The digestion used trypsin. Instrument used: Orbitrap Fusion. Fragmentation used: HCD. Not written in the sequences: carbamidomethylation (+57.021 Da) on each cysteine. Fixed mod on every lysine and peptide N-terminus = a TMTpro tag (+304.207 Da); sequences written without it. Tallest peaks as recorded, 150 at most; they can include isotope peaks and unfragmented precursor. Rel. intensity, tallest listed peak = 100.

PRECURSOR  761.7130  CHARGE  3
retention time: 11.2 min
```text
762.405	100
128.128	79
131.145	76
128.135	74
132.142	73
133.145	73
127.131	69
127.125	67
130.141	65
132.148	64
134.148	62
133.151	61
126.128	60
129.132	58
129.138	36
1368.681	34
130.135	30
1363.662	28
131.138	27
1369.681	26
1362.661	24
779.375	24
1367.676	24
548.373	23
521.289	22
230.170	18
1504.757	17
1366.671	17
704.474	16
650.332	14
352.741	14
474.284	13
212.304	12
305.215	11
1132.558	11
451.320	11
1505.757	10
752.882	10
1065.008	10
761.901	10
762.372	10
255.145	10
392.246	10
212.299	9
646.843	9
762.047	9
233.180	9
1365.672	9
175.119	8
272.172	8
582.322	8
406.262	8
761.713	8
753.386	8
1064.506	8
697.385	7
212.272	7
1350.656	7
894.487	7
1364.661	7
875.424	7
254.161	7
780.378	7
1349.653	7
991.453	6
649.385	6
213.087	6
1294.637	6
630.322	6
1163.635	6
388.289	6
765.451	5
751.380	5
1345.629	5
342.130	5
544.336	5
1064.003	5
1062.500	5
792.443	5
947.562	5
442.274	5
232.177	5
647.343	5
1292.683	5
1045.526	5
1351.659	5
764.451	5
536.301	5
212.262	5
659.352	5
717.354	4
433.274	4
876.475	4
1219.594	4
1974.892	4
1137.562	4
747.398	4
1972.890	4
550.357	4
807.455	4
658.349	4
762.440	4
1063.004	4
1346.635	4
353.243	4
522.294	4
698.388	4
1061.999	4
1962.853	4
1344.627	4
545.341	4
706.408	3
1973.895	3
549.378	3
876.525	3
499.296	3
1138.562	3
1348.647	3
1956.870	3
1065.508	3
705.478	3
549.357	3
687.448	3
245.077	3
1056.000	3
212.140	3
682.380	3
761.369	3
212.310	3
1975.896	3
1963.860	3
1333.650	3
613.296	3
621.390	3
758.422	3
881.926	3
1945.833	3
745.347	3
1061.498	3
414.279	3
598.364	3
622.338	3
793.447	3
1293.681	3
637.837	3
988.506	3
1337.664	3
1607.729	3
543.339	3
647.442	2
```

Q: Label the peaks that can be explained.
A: 451.32 (y1); 548.37 (y2); 704.47 (y3); 352.74 (y3++); 876.53 (y5); 947.56 (y6); 474.28 (y6++); 1163.64 (y8); 582.32 (y8++); 1292.68 (y9); 646.84 (y9++); 1504.76 (y11); 752.88 (y11++); 881.93 (y13++); 406.26 (b1); 521.29 (b2); 650.33 (b3); 779.38 (b4); 991.45 (b6); 687.45 (y3-NH3); 637.84 (y9-H2O++); 622.34 (a3); 751.38 (a4); 761.71 (p+++); 342.13 (int EPD); 305.22 (tag ion); 126.13 (reporter ion); 127.13 (reporter ion); 127.13 (reporter ion); 128.13 (reporter ion); 128.14 (reporter ion); 129.13 (reporter ion); 129.14 (reporter ion); 130.14 (reporter ion); 130.14 (reporter ion); 131.14 (reporter ion); 131.15 (reporter ion); 132.14 (reporter ion); 132.15 (reporter ion); 133.15 (reporter ion); 133.15 (reporter ion); 134.15 (reporter ion); 353.24 (y3++ iso1); 522.29 (b2 iso1); 549.38 (y2 iso1); 647.34 (y9++ iso1); 705.48 (y3 iso1); 753.39 (y11++ iso1); 762.05 (p+++ iso1); 780.38 (b4 iso1); 1293.68 (y9 iso1); 1505.76 (y11 iso1)

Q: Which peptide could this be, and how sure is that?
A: TDEEPDESEAGDRPK
Match probability: 99%